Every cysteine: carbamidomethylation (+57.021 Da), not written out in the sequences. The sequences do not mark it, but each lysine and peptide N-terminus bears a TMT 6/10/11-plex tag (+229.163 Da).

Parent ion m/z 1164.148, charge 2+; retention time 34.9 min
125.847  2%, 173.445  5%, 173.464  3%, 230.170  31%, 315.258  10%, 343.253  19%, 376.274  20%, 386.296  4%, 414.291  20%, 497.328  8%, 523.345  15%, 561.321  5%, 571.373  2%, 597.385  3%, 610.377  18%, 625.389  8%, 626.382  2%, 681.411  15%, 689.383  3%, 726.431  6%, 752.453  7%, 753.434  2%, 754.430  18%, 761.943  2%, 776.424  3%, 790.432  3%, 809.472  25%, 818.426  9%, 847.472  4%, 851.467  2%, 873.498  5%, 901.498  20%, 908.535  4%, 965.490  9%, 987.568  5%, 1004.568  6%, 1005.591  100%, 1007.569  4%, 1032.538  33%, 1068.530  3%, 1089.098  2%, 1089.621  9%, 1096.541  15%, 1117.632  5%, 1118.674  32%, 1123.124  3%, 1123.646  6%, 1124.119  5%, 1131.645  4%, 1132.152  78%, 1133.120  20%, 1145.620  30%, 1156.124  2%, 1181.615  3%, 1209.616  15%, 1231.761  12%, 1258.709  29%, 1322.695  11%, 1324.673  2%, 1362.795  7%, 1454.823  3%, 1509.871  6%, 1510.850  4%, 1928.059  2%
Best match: LAM(+15.99)QEFMILPVGAASFK
Chance of being right: 99%
Alternatives: nothing close
PTMs: oxidation on M3; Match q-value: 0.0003; Observed mass: 2326.281 Da; Stretches of unproven order: none
Annotation: y1 at 376.27, y2 at 523.35, y3 at 610.38, y4 at 681.41, y5 at 752.45, y6 at 809.47, y7 at 908.54, y8 at 1005.59, y9 at 1118.67, y10 at 1231.76, y11 at 1362.80, y12 at 1509.87, b1 at 343.25, b2 at 414.29, b3 at 561.32, b4 at 689.38, b5 at 818.43, b6 at 965.49, b7 at 1096.54, b8 at 1209.62, b9 at 1322.70, y8-H2O at 987.57, b3-CH4SO at 497.33, b4-CH4SO at 625.39, b5-CH4SO at 754.43, b6-CH4SO at 901.50, b7-CH4SO at 1032.54, b8-CH4SO at 1145.62, b9-CH4SO at 1258.71, b11-CH4SO at 1454.82, a1 at 315.26, a2 at 386.30, a5 at 790.43, a8 at 1181.62, parent-CH4SO++ at 1132.15, cleaved tag at 230.17

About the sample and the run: The sample was sourced from Arabidopsis thaliana. Sample details: material: seedling. The digest was prepared with trypsin. Instrument = Q Exactive; fragmentation = HCD.